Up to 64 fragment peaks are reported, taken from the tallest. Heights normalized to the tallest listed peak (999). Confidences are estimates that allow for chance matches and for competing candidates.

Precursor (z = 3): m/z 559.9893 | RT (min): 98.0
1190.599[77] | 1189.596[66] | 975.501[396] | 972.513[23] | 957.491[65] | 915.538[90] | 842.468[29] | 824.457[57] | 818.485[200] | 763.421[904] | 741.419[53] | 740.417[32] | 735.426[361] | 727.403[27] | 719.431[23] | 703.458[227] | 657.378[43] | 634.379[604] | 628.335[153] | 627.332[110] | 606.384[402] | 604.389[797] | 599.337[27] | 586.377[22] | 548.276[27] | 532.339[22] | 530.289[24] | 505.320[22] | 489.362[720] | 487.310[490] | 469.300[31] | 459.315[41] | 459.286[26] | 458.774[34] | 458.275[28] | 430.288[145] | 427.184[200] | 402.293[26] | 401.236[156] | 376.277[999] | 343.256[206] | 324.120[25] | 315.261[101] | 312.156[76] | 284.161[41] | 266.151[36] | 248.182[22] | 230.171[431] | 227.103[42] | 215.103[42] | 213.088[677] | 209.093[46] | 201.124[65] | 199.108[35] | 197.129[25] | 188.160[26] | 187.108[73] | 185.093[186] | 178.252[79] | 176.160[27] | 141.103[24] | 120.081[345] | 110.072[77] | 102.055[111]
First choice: [+229.1629]-LSGFEPDVDIK[+229.1629] [0.99]
Modifications: a TMT 6/10/11-plex tag on the N-terminus and a TMT 6/10/11-plex tag on K11 | Chemical formula: C71[13C]8H126N14[15N]2O23 | Monoisotopic mass: 1676.9391 Da | Mass error: +4.2 ppm | Share of listed intensity explained: 89% | Backbone bonds with an ion: 10 of 10 | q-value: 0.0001 | Source protein: Polysaccharide biosynthesis protein CapD (Dhaf_4505, B8FWK8) | Measured neutral mass: 1676.946 Da | Order not shown by the fragments: none
Peak identities:
1190.599[77] b(9) iso1 | 1189.596[66] b(9) | 975.501[396] b(7) | 972.513[23] ? | 957.491[65] b(7)-H2O | 915.538[90] y(6) | 842.468[29] b(6)-H2O | 824.457[57] ? | 818.485[200] y(5) | 763.421[904] b(5) | 741.419[53] ? | 740.417[32] ? | 735.426[361] a(5) | 727.403[27] ? | 719.431[23] ? | 703.458[227] y(4) | 657.378[43] ? | 634.379[604] b(4) | 628.335[153] ? | 627.332[110] ? | 606.384[402] a(4) | 604.389[797] y(3) | 599.337[27] ? | 586.377[22] y(3)-H2O | 548.276[27] ? | 532.339[22] ? | 530.289[24] ? | 505.320[22] ? | 489.362[720] y(2) | 487.310[490] b(3) | 469.300[31] b(3)-H2O | 459.315[41] a(3) | 459.286[26] ? | 458.774[34] ? | 458.275[28] y(6) 2+ | 430.288[145] b(2) | 427.184[200] PDVD internal | 402.293[26] a(2) | 401.236[156] y(5)-NH3 2+ | 376.277[999] y(1) | 343.256[206] b(1) | 324.120[25] ? | 315.261[101] a(1) | 312.156[76] PDV internal | 284.161[41] ? | 266.151[36] ? | 248.182[22] ? | 230.171[431] intact tag | 227.103[42] EP internal | 215.103[42] DV internal | 213.088[677] PD internal | 209.093[46] EP-H2O internal | 201.124[65] ? | 199.108[35] EP-CO internal | 197.129[25] ? | 188.160[26] ? | 187.108[73] DV-CO internal | 185.093[186] PD-CO internal | 178.252[79] ? | 176.160[27] ? | 141.103[24] ? | 120.081[345] imm. F | 110.072[77] ? | 102.055[111] imm. E

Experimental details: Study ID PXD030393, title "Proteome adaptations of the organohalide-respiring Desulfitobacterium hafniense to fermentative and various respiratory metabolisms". Sample from Desulfitobacterium hafniense DCB-2. Sample conditions: strain: DCB-2; material: cells; extract: OFF-Gel peptide fraction; fraction: 01. The peptides result from digestion with trypsin. Acquisition details: instrument Orbitrap Fusion Lumos, fragmentation HCD.